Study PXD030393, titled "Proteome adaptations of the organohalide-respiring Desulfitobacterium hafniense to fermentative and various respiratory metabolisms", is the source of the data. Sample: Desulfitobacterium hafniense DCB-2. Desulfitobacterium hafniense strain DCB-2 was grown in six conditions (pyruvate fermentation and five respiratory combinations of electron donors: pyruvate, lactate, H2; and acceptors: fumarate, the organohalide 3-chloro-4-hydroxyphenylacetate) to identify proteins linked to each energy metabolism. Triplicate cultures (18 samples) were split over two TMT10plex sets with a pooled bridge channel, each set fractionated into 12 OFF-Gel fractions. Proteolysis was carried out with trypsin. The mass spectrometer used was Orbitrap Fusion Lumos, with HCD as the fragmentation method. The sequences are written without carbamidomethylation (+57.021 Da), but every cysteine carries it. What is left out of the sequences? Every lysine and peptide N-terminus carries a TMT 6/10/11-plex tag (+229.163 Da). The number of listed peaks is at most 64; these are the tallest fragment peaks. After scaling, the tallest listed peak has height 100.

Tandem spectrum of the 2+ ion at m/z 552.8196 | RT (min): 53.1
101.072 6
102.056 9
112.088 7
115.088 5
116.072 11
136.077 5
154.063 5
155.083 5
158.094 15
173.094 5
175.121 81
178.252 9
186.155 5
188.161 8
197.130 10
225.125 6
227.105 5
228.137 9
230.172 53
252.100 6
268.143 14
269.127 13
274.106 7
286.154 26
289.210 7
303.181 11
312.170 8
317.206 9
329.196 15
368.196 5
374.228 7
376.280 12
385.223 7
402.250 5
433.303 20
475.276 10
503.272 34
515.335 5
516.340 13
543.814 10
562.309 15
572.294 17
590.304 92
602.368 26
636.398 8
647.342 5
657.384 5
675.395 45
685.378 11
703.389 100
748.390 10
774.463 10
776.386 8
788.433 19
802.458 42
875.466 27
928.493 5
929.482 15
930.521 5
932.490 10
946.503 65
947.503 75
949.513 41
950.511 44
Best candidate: SGESLVQR
Est. probability: 0.99
Other candidates: none
Chemical formula: C43[13C]4H82N13[15N]O16; Calculated mass: 1103.6138 Da; Precursor error: +9.8 ppm; Intensity explained: 58%; Backbone bonds with an ion: 7 of 7; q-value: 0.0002; Organism: Desulfitobacterium hafniense; Precursor neutral mass: 1103.625 Da; Residues whose order the peaks leave open: none
Ion assignments:
  175.121 y1
  303.181 y2
  402.250 y3
  515.335 y4
  602.368 y5
  788.433 y7
  317.206 b1
  374.228 b2
  503.272 b3
  590.304 b4
  703.389 b5
  802.458 b6
  930.521 b7
  158.094 y1-NH3
  286.154 y2-NH3
  385.223 y3-NH3
  572.294 b4-H2O
  685.378 b5-H2O
  289.210 a1
  475.276 a3
  562.309 a4
  675.395 a5
  774.463 a6
  543.814 precursor-H2O++
  228.137 VQ internal
  274.106 GES internal
  101.072 immonium Q
  102.056 immonium E
  112.088 immonium R-NH3
  230.172 cleaved tag